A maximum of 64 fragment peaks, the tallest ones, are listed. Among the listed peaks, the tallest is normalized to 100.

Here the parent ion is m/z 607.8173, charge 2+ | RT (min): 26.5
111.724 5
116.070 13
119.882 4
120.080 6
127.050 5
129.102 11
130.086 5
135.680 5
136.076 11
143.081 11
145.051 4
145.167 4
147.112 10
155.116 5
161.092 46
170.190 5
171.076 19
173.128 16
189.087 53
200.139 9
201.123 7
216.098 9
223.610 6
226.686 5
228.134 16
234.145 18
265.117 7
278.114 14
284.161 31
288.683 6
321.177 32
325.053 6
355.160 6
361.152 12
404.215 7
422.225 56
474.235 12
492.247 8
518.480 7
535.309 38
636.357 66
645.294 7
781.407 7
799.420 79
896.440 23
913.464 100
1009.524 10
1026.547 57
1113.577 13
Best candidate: TSLNYTITSSK, 99%
Formula: C52H87N13O20
Theoretical neutral mass: 1213.6190 Da
Precursor mass error: +0.8 ppm
Matched intensity: 84%
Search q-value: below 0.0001
Protein: Hypothetical lipoprotein (Fjoh_1393, A5FK44)
Residues: 59-69
Species: Flavobacterium johnsoniae
Precursor neutral mass: 1213.620 Da
Interpreted peaks: {"913.464": "y8", "799.420": "y7", "636.357": "y6", "1026.547": "y9", "422.225": "y4", "189.087": "b2", "161.092": "a2", "535.309": "y5", "321.177": "y3", "284.161": "b3-H2O", "896.440": "y8-NH3", "171.076": "b2-H2O", "234.145": "y2", "173.128": "internal-SL-CO", "228.134": "internal-LN", "278.114": "internal-NY", "1113.577": "y10", "136.076": "imm Y", "129.102": "y1-H2O", "147.112": "y1", "1009.524": "y9-NH3", "200.139": "internal-LN-CO", "492.247": "internal-LNYT", "201.123": "internal-SL", "404.215": "y4-H2O", "781.407": "y7-H2O", "265.117": "internal-YT", "130.086": "y1-NH3"}

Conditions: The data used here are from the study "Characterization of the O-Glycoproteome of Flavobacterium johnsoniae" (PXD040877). The sample was taken from Flavobacterium johnsoniae UW101. Sample details: strain: UW101; extract: SDS-PAGE gel bands, trypsin digest. The peptides result from digestion with trypsin. Acquired on Orbitrap Fusion Lumos.